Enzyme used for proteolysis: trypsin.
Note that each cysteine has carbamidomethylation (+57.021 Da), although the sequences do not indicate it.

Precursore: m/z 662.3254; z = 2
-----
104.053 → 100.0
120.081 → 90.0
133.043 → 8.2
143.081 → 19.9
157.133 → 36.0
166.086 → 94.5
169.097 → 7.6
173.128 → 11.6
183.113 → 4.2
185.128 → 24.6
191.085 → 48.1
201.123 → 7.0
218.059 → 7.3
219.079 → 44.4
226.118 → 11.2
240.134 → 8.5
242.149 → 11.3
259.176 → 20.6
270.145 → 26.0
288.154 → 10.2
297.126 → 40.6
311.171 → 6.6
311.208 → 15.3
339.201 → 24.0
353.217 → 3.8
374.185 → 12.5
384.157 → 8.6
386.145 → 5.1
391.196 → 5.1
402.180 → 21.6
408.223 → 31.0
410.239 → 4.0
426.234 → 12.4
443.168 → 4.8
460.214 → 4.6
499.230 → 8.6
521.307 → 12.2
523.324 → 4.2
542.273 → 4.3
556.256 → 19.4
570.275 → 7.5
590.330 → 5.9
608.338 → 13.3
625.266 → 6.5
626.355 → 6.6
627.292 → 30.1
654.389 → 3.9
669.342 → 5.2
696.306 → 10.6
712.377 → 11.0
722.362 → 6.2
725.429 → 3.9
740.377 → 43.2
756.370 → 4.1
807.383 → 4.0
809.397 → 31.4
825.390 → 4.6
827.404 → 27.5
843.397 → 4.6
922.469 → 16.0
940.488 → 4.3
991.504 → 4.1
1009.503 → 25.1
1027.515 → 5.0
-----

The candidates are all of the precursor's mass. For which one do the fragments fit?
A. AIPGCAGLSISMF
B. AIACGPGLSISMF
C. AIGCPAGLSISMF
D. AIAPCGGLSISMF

Chosen: C (AIGCPAGLSISMF). Matched b and y ions per candidate: 12 for A, 10 for B, 14 for C and 11 for D.

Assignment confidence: 99%
Annotation: imm(M) (104.053), imm(F) (120.081), imm(C(cam)) (133.043), a2 (157.133), y1 (166.086), int PA (169.097), int LS-CO (173.128), int LS-H2O (183.113), b2 (185.128), int SM-CO (191.085), int LS (201.123), int GC (218.059), int SM (219.079), int PAG (226.118), b3 (242.149), int SIS-H2O (270.145), int SIS (288.154), y2 (297.126), int PAGL (339.201), a4 (374.185), y3 (384.157), int GCPA (386.145), b4 (402.180), int PAGLS (426.234), b5 (499.230), a6 (542.273), b6 (570.275), b7 (627.292), a8 (712.377), b8-H2O (722.362), b8 (740.377), b9-H2O (809.397), b9 (827.404), y9 (922.469), b10 (940.488), b11-H2O (1009.503), b11 (1027.515)